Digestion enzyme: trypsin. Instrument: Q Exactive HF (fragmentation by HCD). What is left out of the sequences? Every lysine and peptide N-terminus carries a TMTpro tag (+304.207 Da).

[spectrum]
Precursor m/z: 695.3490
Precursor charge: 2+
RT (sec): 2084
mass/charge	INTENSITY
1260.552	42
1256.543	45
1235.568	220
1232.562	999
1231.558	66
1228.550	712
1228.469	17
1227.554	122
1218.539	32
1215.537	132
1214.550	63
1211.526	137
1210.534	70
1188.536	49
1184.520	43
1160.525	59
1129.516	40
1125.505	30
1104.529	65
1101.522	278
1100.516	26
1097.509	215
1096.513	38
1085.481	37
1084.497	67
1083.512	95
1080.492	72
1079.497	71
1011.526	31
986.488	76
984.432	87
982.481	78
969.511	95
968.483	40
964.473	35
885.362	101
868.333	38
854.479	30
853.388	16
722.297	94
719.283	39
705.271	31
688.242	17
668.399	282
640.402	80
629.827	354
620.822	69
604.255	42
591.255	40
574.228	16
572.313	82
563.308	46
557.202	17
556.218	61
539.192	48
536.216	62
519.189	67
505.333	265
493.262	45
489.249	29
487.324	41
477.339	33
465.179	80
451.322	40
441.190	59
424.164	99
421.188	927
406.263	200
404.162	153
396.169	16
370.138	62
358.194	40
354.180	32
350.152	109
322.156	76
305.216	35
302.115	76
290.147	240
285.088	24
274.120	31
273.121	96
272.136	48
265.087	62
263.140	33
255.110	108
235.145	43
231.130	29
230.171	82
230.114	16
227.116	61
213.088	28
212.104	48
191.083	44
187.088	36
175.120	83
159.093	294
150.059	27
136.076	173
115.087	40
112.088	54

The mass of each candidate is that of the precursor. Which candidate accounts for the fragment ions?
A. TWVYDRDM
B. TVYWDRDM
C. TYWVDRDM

B; TVYWDRDM.

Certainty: confident
Fragment annotation: y3 = 421.188, immonium W = 159.093, b3 = 668.399, b2 = 505.333, b1 = 406.263, immonium Y = 136.076, y3-NH3 = 404.162, y6 = 885.362, b5 = 969.511, y5 = 722.297, y7 = 984.432, int YWD = 465.179, a3 = 640.402, b7++ = 620.822, y4-NH3 = 519.189, y4 = 536.216, y2 = 265.087, immonium R-NH3 = 112.088, b6++ = 563.308, b2-H2O = 487.324, y6-NH3 = 868.333, whole tag = 305.216, a2 = 477.339, y5-NH3 = 705.271, b4 = 854.479, y1 = 150.059